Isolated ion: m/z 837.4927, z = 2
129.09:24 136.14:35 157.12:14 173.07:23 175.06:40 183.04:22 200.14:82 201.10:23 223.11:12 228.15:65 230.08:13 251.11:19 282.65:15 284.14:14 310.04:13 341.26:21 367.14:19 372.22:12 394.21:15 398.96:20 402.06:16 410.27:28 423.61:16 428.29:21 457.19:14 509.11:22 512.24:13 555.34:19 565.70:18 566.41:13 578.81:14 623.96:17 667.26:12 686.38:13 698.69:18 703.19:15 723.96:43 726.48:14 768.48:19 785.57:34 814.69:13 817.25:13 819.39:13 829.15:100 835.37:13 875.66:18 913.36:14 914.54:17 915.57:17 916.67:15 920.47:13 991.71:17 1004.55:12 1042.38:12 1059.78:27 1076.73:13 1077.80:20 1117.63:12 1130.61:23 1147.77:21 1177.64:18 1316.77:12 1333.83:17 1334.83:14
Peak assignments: 136.14 (Y immonium), 157.12 (y1-H2O), 175.06 (y1), 200.14 (a2), 228.15 (b2), 341.26 (b3), 410.27 (b4-H2O), 428.29 (b4), 555.34 (y5-NH3), 623.96 (y11 2+), 723.96 (y13 2+), 768.48 (y7-NH3), 785.57 (y7), 1076.73 (y9), 1147.77 (y10), 1316.77 (y12-NH3), 1333.83 (y12), 1334.83 (y12 isotope)
Assignment: NLLSVAYKNVIGARR
P(correct): 0.99
Modified residues: none; Theoretical neutral mass: 1672.9737 Da; Precursor mass error: -1.7 ppm; Explained intensity: 38%; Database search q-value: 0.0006; Protein match: 14-3-3 protein epsilon (Ywhae, P62260); Order not shown by the fragments: N1-L2, Y7-K8, N9-R14

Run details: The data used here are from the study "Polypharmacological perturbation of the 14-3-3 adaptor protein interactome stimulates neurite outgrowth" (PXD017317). The sample was obtained from Rattus norvegicus. The sample: material: cortical neuron lysate; time: 7 days in vitro; extract: GST-14-3-3 epsilon pull-down. The protein sample was treated with trypsin for digestion. Instrument of acquisition: Orbitrap Fusion. Fragment tolerance: 0.5 m/z.